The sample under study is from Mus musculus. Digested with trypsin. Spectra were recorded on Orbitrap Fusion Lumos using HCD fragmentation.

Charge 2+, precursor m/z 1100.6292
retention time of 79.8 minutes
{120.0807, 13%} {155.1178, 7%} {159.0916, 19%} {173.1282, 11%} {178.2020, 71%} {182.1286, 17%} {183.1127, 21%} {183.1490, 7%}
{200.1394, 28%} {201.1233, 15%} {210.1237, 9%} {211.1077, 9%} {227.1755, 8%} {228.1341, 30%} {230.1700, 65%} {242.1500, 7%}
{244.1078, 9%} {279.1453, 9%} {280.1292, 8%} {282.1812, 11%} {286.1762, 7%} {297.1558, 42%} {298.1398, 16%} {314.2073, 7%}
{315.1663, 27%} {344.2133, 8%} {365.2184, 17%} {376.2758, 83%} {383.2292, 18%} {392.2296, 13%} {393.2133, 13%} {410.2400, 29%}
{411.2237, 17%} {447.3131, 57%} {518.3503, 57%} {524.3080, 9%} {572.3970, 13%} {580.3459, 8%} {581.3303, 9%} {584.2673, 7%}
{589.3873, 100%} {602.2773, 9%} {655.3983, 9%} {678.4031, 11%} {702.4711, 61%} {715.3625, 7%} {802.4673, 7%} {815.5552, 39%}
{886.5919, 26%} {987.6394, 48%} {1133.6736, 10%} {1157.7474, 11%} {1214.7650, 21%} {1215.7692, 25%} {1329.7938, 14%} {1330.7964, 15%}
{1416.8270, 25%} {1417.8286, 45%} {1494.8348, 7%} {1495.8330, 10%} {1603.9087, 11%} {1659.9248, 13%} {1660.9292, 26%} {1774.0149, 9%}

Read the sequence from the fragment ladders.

Precursor: m/z 1100.6292; charge: 2+; neutral mass: 2199.244 Da.

y-ion series, C-terminus onward, starting at 19.018 (water plus a proton):
y1 376.2758: +357.2580 = K(+229.16)
y2 447.3131: +71.0373 = A
y3 518.3503: +71.0372 = A
y4 589.3873: +71.0370 = A
y5 702.4711: +113.0838 = L/I
y6 815.5552: +113.0841 = L/I
y7 886.5919: +71.0367 = A
y8 987.6394: +101.0475 = T
y10 1157.7474: +170.1080 = a gap that could be A + V, or G + L/I
y11 1214.7650: +57.0176 = G
y12 1329.7938: +115.0288 = D
y13 1416.8270: +87.0332 = S
y15 1659.9248: +243.0978 = a gap that could be D + Q, or E + N, or G + W
What is left from the last y ion to MH+: 540.33 = a gap that this step does not resolve

Starting from a proton (1.007), the b series reads from the N-terminus:
b2 228.1341: +227.1268 = a gap that could be A + R, or L/I + N, or Q + V
b3 315.1663: +87.0322 = S

Given the precursor mass, the b ion at 315.1663 and the y ion at 1659.9248 break bonds that are 226.17 apart: perhaps L/I + L/I

So far the sequence reads <gap 227.1268>S<gap 226.17><gap 243.0978>SDG<gap 170.1080>TALLAAAK[TMT6plex], with masses in place of the unread parts. Read L as L or I.

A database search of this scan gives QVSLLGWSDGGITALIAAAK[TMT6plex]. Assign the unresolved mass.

QV weighs 227.127, for the gap of 227.1268.
LL weighs 226.168, for the gap of 226.17.
GW weighs 243.101, for the gap of 243.0978.
GI weighs 170.106, for the gap of 170.1080.
The whole peptide comes to 2199.247 Da, against 2199.244 measured.

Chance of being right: 99%
Matched peaks:
159.09 imm. W
173.13 internal SL-CO
183.11 internal SL-H2O
200.14 a2
201.12 internal SL
210.12 b2-H2O
211.11 b2-NH3
227.18 internal LL
228.13 b2
230.17 whole tag
244.11 internal GW
286.18 internal ITA
297.16 b3-H2O
298.14 b3-NH3
314.21 internal SLL
315.17 b3
376.28 y1
410.24 b4-H2O
411.22 b4-NH3
447.31 y2
518.35 y3
524.31 b5-NH3
580.35 b6-H2O
581.33 b6-NH3
589.39 y4
702.47 y5
815.56 y6
886.59 y7
987.64 y8
1157.75 y10
1214.77 y11
1215.77 y11 iso1
1329.79 y12
1330.80 y12 iso1
1416.83 y13
1659.92 y15